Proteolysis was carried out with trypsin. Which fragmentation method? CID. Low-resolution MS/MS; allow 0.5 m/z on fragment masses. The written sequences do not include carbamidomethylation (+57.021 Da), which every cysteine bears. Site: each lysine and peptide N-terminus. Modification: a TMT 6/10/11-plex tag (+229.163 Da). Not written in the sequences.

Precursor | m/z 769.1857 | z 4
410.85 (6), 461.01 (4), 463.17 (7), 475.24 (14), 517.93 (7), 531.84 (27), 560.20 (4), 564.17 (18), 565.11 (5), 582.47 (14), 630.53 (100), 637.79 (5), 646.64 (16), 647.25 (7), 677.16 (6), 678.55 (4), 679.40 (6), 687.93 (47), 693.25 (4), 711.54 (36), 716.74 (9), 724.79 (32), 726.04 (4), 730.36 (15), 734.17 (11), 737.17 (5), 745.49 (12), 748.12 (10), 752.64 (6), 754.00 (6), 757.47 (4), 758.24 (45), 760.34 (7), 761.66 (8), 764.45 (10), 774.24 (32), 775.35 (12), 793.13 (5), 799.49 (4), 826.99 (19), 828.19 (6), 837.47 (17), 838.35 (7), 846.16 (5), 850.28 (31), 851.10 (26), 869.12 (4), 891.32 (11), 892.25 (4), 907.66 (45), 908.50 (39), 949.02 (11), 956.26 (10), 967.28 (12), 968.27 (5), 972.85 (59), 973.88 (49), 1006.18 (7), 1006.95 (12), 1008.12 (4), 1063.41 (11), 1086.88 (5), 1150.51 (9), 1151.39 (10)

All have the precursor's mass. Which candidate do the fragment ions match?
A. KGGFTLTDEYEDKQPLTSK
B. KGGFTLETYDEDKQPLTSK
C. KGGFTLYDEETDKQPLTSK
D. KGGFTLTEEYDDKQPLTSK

KGGFTLTEEYDDKQPLTSK, candidate D.

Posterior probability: 99%
Ions assigned:
463.17	y2
475.24	b5^2+
531.84	b6^2+
564.17	y3
565.11	y3 isotope
582.47	b7^2+
630.53	y7^2+
687.93	y8^2+
711.54	b9^2+
724.79	b13^3+
745.49	y9^2+
757.47	y5-17
774.24	y5
775.35	y5 isotope
793.13	b10^2+
826.99	y10^2+
850.28	b11^2+
891.32	y11^2+
956.26	y12^2+
1006.95	y13^2+
1063.41	y14^2+
1086.88	b13^2+
1150.51	b14^2+